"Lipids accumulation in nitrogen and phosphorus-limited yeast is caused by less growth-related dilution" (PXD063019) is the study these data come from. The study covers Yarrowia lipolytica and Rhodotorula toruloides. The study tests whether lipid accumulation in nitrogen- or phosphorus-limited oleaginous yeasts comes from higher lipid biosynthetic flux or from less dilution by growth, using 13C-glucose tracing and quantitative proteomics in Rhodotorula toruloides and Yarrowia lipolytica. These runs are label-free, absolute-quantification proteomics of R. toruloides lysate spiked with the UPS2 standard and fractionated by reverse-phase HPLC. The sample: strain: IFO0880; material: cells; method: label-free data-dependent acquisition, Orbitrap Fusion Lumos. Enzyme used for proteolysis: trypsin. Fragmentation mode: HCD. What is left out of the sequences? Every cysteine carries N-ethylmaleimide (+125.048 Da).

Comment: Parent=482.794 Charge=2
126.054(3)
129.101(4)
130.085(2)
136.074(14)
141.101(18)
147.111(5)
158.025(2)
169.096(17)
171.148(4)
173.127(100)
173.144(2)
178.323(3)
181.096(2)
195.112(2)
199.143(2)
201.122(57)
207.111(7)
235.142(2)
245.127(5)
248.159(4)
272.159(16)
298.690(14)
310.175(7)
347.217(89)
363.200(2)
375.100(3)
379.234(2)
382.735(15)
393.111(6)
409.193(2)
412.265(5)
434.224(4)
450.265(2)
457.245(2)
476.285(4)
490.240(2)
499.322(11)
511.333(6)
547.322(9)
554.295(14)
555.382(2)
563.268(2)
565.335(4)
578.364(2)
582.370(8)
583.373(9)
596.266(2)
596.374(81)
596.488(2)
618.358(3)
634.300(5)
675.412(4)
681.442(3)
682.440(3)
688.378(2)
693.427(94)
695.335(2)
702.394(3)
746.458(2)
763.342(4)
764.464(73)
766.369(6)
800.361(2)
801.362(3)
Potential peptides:
- SIAPPPALAK, probability 99%
Modified residues: none | Chemical formula: C45H77N11O12 | Cleavages seen: 5 of 9 | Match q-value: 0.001 | Protein's organism: Rhodotorula toruloides | Precursor neutral mass: 963.573 Da
Peak annotations:
126.054(3) none
129.101(4) y1-18
130.085(2) y1-17
136.074(14) none
141.101(18) int AP-28
147.111(5) y1
158.025(2) none
169.096(17) int AP
171.148(4) none
173.127(100) a2
173.144(2) none
178.323(3) none
181.096(2) none
195.112(2) int PP
199.143(2) none
201.122(57) b2
207.111(7) none
235.142(2) none
245.127(5) none
248.159(4) none
272.159(16) b3
298.690(14) y6^2+
310.175(7) none
347.217(89) y7^2+
363.200(2) int APPP
375.100(3) none
379.234(2) int IAPP
382.735(15) y8^2+
393.111(6) none
409.193(2) none
412.265(5) none
434.224(4) none
450.265(2) none
457.245(2) none
476.285(4) int PPPAL
490.240(2) none
499.322(11) y5
511.333(6) none
547.322(9) int PPPALA
554.295(14) none
555.382(2) none
563.268(2) none
565.335(4) none
578.364(2) none
582.370(8) none
583.373(9) none
596.266(2) none
596.374(81) y6
596.488(2) none
618.358(3) none
634.300(5) none
675.412(4) none
681.442(3) none
682.440(3) none
688.378(2) none
693.427(94) y7
695.335(2) none
702.394(3) none
746.458(2) none
763.342(4) none
764.464(73) y8
766.369(6) none
800.361(2) none
801.362(3) none
Probably mixed in: RAAIVAVEAEGETK (3+, m/z 481.93): 248.16 y2, 412.27 b4, 434.22 y4, 511.33 b5, 563.27 y5, 582.37 b6, 634.30 y6, 681.44 b7, 763.34 y7